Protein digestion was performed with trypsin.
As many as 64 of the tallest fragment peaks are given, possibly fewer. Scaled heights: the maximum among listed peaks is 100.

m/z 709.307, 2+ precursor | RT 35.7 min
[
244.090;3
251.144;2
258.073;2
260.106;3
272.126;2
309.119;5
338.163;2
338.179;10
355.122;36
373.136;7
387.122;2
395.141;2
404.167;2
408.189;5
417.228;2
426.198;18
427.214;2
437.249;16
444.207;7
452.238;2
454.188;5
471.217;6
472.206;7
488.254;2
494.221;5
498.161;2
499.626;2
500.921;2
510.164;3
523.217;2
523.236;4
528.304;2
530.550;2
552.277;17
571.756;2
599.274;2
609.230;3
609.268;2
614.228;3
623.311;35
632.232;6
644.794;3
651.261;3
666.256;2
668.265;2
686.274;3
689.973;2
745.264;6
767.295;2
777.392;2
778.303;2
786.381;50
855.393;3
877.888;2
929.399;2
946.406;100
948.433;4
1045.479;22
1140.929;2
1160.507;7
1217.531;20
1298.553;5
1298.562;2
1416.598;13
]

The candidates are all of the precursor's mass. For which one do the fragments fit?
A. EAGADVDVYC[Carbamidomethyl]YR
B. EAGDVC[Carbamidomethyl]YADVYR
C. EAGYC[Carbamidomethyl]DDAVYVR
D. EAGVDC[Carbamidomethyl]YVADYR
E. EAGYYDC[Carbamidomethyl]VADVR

EAGDVC[Carbamidomethyl]YADVYR, choice B. The number of matched b and y ions is 5 for A, 15 for B, 5 for C, 10 for D and 4 for E.

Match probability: 0.99
Peak labels: 946.41 (y(7)), 786.38 (y(6)), 355.12 (b(4)-18), 623.31 (y(5)), 1045.48 (y(8)), 1217.53 (y(10)), 552.28 (y(4)), 437.25 (y(3)), 338.18 (y(2)), 472.21 (b(5)), 1160.51 (y(9)), 373.14 (b(4)), 444.21 (a(5)), 632.23 (b(6)), 454.19 (b(5)-18), 523.24 (y(8)^2), 644.79 (y(11)^2), 510.16 (C[Carbamidomethyl]YAD internal), 614.23 (b(6)-18), 260.11 (VC[Carbamidomethyl] internal), 395.14 (C[Carbamidomethyl]YA internal), 609.27 (y(10)^2), 571.76 (y(9)-18^2), 929.40 (y(7)-17), 272.13 (GDV internal)